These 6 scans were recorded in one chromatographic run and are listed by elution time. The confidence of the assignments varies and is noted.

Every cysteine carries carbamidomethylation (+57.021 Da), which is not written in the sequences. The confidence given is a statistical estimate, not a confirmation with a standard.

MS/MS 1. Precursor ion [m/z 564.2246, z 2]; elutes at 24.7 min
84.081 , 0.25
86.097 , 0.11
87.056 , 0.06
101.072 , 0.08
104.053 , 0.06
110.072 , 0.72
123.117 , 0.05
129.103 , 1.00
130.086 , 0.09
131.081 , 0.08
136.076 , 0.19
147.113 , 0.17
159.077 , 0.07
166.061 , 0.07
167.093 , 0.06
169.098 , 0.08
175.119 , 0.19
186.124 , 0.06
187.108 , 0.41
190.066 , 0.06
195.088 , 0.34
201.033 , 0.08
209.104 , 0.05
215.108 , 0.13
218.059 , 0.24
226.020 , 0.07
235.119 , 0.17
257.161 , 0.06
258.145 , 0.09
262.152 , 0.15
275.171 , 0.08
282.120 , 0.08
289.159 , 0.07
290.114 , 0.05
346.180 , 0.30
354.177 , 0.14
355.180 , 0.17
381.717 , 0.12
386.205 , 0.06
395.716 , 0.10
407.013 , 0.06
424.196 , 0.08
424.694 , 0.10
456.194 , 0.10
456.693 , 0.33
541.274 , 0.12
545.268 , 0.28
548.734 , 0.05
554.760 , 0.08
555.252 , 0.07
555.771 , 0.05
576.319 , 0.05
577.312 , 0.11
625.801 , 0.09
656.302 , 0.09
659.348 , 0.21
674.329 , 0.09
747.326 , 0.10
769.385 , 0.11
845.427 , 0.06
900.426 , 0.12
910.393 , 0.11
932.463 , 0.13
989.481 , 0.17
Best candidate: GCYSDPADSR (85%)
Elemental formula: C44H66N14O19S | Source protein: WSC domain-containing protein (Esi_0106_0009, D7FH79) | Neutral mass: 1126.435 Da
Explained peaks:
- 545.268: y5
- 218.059: b2
- 136.076: Imm-Y
- 175.119: y1
- 262.152: y2
- 910.393: y8
- 747.326: y7
- 190.066: a2
Probable co-eluting peptide: HGSWPSNSVR (2+, m/z 563.77): b2 195.088, b3 282.120, y6 659.348, y7 845.427, y8 932.463, y9 989.481

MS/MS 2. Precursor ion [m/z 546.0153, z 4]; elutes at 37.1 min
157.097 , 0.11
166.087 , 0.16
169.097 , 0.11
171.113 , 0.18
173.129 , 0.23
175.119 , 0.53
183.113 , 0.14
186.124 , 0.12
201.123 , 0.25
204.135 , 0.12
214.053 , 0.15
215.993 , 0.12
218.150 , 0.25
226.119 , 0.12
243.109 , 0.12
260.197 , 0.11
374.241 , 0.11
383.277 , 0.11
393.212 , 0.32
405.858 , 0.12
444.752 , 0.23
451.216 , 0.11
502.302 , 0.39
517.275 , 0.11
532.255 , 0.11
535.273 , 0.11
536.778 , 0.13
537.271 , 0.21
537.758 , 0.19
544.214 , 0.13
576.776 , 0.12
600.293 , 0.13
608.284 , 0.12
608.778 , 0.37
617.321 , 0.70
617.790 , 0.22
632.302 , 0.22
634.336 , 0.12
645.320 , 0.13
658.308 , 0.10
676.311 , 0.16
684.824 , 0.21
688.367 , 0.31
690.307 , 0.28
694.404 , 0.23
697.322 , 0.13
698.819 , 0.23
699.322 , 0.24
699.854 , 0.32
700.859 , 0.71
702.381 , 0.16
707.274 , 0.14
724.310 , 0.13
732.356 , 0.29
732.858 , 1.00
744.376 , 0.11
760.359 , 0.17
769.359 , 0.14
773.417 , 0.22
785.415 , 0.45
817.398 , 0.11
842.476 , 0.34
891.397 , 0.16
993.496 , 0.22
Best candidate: QM[Oxidation]REYITTHGYPADGANLK (90%)
Elemental formula: C94H145N27O31S | Source protein: Metacaspase (Esi_0024_0077, D8LJ59) | Neutral mass: 2180.032 Da
Explained peaks:
- 617.321: y6
- 785.415: y8
- 502.302: y5
- 608.778: b10-NH3++
- 393.212: y8++
- 688.367: y7
- 690.307: b11-NH3++
- 699.322: b11++ isotope
- 698.819: b11++
- 707.274: b5-NH3
- 544.214: b4-NH3
- 600.293: y6-NH3
- 724.310: b5
- 608.284: b10-H2O++
- 243.109: int(GAN)
- 374.241: y3
- 260.197: y2

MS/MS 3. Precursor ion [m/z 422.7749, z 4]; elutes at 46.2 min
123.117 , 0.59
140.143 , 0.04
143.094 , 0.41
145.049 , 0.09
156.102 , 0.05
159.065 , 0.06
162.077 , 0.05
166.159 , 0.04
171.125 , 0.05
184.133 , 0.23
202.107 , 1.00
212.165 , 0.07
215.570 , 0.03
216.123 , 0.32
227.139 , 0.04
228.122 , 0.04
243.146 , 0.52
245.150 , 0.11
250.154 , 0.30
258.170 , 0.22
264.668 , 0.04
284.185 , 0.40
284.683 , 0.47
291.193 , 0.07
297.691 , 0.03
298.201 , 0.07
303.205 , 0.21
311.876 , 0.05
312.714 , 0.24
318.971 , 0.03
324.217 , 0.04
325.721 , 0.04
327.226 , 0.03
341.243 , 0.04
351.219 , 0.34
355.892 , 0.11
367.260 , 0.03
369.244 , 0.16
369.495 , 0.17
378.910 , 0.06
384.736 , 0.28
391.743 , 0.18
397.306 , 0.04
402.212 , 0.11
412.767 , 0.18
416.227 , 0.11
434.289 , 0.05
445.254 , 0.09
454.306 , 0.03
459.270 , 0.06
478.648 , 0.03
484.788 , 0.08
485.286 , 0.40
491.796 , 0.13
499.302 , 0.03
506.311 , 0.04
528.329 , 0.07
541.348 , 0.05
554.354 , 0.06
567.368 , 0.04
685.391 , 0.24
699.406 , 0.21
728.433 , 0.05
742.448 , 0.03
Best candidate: unidentified
Neutral mass: 1687.070 Da

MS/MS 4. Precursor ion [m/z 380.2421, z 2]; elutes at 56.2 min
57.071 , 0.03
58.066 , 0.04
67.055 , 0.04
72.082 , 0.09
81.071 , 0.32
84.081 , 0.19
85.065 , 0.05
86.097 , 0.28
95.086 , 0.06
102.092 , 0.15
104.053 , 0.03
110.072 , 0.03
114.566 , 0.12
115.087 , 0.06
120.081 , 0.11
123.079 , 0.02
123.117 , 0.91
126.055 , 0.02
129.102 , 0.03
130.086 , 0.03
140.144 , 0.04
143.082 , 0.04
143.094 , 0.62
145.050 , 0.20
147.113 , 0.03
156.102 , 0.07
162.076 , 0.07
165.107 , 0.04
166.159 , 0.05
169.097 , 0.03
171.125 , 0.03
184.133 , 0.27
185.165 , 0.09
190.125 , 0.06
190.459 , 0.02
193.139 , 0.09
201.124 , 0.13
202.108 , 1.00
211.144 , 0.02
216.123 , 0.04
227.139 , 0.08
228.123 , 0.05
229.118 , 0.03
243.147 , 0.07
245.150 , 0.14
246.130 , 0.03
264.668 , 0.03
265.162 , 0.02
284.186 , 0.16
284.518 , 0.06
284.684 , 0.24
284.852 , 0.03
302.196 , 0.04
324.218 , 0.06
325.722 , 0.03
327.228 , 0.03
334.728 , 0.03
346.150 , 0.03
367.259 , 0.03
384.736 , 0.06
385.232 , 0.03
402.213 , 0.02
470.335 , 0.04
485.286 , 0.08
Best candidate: not identified
Neutral mass: 758.470 Da

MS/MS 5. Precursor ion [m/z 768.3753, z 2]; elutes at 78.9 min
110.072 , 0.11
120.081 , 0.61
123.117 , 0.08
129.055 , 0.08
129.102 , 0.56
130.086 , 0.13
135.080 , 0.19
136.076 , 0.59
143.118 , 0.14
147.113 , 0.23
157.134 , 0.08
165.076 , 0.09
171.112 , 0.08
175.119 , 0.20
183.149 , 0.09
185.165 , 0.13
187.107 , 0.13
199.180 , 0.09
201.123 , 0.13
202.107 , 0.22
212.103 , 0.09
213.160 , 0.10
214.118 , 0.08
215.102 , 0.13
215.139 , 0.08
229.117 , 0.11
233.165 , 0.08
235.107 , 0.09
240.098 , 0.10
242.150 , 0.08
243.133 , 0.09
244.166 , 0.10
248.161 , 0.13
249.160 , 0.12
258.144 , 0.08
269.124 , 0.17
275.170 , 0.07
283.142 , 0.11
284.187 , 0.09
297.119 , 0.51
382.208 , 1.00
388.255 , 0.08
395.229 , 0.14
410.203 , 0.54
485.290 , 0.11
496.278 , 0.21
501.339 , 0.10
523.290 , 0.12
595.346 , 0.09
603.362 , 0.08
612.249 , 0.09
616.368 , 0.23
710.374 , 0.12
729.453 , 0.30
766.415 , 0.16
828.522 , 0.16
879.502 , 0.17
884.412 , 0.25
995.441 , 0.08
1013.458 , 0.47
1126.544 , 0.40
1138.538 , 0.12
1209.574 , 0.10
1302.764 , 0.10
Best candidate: unidentified
Neutral mass: 1534.736 Da

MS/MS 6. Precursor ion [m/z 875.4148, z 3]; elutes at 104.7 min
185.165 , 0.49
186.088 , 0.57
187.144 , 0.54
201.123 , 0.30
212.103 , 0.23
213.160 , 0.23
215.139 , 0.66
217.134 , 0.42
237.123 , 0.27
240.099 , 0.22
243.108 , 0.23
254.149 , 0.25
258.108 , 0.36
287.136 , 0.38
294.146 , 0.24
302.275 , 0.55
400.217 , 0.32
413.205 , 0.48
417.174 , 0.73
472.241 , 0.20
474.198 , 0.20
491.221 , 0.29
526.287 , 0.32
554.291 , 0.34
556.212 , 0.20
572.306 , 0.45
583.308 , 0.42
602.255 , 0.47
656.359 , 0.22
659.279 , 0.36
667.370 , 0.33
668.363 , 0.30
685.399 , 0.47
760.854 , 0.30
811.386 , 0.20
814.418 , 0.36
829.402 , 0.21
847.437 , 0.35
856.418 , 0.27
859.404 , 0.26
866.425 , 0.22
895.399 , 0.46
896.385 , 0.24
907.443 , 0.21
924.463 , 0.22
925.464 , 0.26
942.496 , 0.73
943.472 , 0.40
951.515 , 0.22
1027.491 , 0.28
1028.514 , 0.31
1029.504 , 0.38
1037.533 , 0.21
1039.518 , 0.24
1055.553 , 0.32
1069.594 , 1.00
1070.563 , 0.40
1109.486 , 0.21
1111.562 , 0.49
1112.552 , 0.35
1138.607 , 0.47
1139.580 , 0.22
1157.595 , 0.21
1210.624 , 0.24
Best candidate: no confident match
Neutral mass: 2623.223 Da

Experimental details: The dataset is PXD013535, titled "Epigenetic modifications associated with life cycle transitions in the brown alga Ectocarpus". Sample origin: Ectocarpus siliculosus. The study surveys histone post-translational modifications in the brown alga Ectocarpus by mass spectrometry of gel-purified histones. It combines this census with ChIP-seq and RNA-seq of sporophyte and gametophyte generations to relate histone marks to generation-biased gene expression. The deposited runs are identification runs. The peptides come from proteins digested with trypsin. Spectra from Q Exactive HF-X, fragmentation method HCD.